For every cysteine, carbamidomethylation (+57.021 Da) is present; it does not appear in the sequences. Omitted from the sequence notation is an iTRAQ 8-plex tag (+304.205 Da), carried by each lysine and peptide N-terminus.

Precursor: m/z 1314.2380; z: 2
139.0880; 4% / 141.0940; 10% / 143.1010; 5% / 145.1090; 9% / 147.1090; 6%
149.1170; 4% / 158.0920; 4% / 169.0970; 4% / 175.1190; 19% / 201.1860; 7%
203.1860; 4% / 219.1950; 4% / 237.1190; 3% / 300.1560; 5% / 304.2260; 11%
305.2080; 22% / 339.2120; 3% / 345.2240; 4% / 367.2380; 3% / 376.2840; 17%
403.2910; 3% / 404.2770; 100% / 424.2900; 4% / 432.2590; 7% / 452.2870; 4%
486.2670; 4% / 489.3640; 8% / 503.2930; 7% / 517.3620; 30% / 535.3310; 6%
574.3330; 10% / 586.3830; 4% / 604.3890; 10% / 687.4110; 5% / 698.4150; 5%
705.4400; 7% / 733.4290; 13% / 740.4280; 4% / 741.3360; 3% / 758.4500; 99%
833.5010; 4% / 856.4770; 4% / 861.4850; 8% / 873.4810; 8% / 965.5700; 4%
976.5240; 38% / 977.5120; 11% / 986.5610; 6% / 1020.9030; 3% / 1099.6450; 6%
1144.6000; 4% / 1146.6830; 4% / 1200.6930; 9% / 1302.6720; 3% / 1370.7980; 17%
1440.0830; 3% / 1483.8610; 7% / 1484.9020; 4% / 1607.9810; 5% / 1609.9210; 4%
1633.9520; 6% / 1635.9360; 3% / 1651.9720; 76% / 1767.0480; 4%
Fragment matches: 175.1190 = y(1), 345.2240 = y(3), 432.2590 = y(4), 503.2930 = y(5), 574.3330 = y(6), 687.4110 = y(7), 758.4500 = y(8), 873.4810 = y(9), 986.5610 = y(10), 1099.6450 = y(11), 1200.6930 = y(12), 1370.7980 = y(14), 1483.8610 = y(15), 1651.9720 = y(17), 404.2770 = b(1), 517.3620 = b(2), 604.3890 = b(3), 733.4290 = b(4), 861.4850 = b(5), 976.5240 = b(6), 1144.6000 = b(8), 158.0920 = y(1)-17, 486.2670 = y(5)-17, 740.4280 = y(8)-18, 1633.9520 = y(17)-18, 586.3830 = b(3)-18, 376.2840 = a(1), 489.3640 = a(2), 705.4400 = a(4), 833.5010 = a(5), 169.0970 = int PA, 300.1560 = int LDA, 452.2870 = int PALGL
Potential peptides:
* VLSEQDPALGLTILDALAASGLR, probability 0.99
Modifications: only the fixed ones | Molecular formula: C109[13C]7H199N30[15N]O37 | Calculated monoisotopic mass: 2626.4848 Da | Cleavages seen: 19 of 22 | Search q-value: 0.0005 | Protein match: tRNA (guanine(26)-N(2))-dimethyltransferase (PTTT1_LOCUS16618, A0A8J9T3D8) | Residues: 90-112 | Measured neutral mass: 2626.461 Da

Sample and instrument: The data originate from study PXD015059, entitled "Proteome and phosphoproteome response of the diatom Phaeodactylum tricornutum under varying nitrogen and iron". The biological source of the sample is Phaeodactylum tricornutum. Conditions of this sample: material: cells. Proteolytic enzyme: trypsin. Spectrometer: LTQ Orbitrap Velos.